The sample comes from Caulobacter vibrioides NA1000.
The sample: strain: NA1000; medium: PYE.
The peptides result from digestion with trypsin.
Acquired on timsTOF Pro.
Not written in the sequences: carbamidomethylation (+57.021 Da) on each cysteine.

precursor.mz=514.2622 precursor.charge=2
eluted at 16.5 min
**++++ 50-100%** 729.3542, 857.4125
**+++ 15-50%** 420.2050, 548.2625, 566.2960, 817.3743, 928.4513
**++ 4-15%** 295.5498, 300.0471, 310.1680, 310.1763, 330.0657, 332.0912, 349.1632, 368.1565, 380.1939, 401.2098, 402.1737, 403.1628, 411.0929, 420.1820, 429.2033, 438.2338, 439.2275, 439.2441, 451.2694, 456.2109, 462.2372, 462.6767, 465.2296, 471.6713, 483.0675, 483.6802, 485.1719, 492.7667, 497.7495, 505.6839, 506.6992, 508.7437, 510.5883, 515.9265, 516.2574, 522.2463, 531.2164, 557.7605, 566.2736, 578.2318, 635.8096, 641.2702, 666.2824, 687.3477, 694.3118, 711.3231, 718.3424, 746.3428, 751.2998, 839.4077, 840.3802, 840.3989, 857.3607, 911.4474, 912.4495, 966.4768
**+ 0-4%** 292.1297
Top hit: VAQYQGAYK
Probability: 99%
Alternatives: -
Modifications: none | Monoisotopic mass: 1026.5134 Da | Intensity explained: 44% | Bond coverage: 6 of 8 | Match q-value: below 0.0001 | From protein: Pyruvate dehydrogenase E1 component subunit beta (CCNA_01800, A0A0H3C950) | Residues: 155-163
Marked peaks:
- int(QY), 292.1297
- y2, 310.1763
- y7^2, 429.2033
- y4, 438.2338
- y8-NH3^2, 456.2109
- b4, 462.2372
- y5, 566.2960
- b7, 718.3424
- y6, 729.3542
- y7-NH3, 840.3802
- y7, 857.4125
- y8, 928.4513